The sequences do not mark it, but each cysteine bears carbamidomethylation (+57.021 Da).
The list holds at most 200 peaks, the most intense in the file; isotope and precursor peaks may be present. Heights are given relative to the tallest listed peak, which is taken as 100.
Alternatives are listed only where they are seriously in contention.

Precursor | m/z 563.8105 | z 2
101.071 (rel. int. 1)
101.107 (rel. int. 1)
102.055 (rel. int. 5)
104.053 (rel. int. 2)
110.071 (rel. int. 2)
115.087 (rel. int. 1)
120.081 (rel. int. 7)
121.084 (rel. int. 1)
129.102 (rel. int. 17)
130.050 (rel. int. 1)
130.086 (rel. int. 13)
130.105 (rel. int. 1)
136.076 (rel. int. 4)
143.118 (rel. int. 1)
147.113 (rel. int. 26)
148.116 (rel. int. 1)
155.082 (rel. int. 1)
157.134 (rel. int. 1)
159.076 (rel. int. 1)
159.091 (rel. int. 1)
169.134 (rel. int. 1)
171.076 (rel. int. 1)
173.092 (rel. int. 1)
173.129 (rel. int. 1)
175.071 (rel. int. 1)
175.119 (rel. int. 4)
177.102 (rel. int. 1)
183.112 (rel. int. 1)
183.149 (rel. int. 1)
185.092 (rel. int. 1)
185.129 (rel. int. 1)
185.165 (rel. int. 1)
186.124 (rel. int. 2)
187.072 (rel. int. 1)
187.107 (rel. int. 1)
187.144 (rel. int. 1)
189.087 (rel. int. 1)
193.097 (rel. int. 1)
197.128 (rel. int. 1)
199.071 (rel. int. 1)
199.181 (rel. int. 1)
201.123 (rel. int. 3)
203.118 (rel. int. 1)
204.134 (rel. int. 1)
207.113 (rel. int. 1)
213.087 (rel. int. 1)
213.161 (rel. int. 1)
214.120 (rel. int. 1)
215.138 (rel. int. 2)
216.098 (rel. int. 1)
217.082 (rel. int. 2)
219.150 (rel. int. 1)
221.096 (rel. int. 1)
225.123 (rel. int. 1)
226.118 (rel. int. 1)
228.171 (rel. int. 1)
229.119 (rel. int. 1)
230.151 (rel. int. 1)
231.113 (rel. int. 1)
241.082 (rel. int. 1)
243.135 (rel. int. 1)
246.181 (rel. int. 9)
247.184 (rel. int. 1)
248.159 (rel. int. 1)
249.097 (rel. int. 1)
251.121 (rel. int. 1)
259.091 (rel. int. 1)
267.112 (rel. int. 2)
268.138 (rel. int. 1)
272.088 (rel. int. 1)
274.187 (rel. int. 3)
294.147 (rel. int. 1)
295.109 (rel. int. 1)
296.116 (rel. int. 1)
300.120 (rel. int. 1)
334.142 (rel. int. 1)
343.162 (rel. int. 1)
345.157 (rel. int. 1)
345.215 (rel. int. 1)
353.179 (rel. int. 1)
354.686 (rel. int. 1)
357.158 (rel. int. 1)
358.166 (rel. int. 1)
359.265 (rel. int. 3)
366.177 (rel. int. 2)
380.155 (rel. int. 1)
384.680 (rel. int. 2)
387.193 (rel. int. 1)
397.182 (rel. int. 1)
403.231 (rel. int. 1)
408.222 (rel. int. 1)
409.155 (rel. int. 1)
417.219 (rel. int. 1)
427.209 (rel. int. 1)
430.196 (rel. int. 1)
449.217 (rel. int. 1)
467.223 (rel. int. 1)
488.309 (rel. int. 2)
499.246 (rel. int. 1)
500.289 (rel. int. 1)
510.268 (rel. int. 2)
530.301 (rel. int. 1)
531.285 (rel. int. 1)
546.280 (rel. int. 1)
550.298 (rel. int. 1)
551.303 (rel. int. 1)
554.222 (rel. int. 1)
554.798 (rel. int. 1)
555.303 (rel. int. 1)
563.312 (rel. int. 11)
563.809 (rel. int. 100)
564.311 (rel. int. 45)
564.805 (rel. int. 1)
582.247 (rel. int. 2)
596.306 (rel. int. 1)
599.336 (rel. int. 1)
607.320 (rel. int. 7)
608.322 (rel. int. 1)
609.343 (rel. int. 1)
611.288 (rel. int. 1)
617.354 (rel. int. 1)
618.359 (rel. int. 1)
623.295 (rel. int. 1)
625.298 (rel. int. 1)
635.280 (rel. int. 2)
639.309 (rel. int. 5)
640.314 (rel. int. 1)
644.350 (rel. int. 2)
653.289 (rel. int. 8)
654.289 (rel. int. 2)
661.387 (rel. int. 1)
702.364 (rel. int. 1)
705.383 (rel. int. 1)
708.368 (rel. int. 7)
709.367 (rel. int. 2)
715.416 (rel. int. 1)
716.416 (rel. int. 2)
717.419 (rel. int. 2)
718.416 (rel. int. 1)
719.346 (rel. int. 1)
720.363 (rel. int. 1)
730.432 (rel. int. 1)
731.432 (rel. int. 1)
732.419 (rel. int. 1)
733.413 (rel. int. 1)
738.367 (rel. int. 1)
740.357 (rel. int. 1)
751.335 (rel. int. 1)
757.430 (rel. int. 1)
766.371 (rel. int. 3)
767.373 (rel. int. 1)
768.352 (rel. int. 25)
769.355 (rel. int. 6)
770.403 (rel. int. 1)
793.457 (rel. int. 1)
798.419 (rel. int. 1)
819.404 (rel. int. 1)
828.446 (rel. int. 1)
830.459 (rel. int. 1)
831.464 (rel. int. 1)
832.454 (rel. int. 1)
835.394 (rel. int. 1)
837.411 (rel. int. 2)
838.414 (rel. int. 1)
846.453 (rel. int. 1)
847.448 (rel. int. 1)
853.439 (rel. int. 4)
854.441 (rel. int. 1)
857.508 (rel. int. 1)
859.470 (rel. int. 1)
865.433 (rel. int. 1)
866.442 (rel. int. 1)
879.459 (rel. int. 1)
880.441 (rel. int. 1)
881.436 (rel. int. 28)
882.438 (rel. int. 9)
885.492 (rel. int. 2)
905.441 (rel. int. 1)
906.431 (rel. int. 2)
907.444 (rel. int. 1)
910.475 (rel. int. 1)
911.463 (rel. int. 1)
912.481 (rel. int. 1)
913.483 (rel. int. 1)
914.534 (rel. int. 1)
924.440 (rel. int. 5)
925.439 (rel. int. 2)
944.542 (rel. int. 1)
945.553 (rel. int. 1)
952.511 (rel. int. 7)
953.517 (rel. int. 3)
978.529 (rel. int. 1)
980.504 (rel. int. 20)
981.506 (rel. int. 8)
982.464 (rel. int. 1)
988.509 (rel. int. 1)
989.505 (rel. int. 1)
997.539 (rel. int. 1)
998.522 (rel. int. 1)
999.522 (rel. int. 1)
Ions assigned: 147.11 (y1), 246.18 (y2), 359.27 (y3), 488.31 (y4), 617.35 (y5), 730.43 (y6), 859.47 (y7), 268.14 (b2), 397.18 (b3), 510.27 (b4), 639.31 (b5), 768.35 (b6), 384.68 (b6++), 881.44 (b7), 980.50 (b8), 129.10 (y1-H2O), 130.09 (y1-NH3), 228.17 (y2-H2O), 599.34 (y5-H2O), 380.16 (b3-NH3), 740.36 (a6), 853.44 (a7), 952.51 (a8), 554.80 (parent-H2O++), 563.81 (parent++), 185.17 (int. LV-CO), 213.16 (int. LV), 215.14 (int. EI-CO), 225.12 (int. EI-H2O), 241.08 (int. EE-H2O), 243.14 (int. EI), 259.09 (int. EE), 101.07 (imm. Q), 101.11 (imm. K), 102.06 (imm. E), 130.11 (y1-H2O isotope), 148.12 (y1 isotope), 247.18 (y2 isotope), 555.30 (parent-H2O++ isotope), 564.31 (parent++ isotope), 618.36 (y5 isotope), 640.31 (b5 isotope), 731.43 (y6 isotope), 769.36 (b6 isotope), 854.44 (a7 isotope), 882.44 (b7 isotope), 953.52 (a8 isotope), 981.51 (b8 isotope)
Best candidate: [Gln->pyro-Glu]-QREIEELVK, 0.99
Modified residues: cyclisation to pyroglutamate on the N-terminus; Calculated mass: 1125.6030 Da; Intensity explained: 66%; Bonds covered: 7 of 8; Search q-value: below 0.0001; Precursor neutral mass: 1125.606 Da; Residues the ladder does not order: Q1-R2
Probable second peptide in the scan: EHVTDAISETGFEVR (3+, m/z 563.94): 175.12 (y1), 274.19 (y2), 366.18 (b3), 403.23 (y3), 467.22 (b4), 550.30 (y4), 607.32 (y5), 653.29 (b6), 708.37 (y6), 766.37 (b7), 837.41 (y7), 924.44 (y8)

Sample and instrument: Enzyme used for proteolysis: trypsin. MS instrument: Orbitrap Exploris 480 | fragmentation: HCD.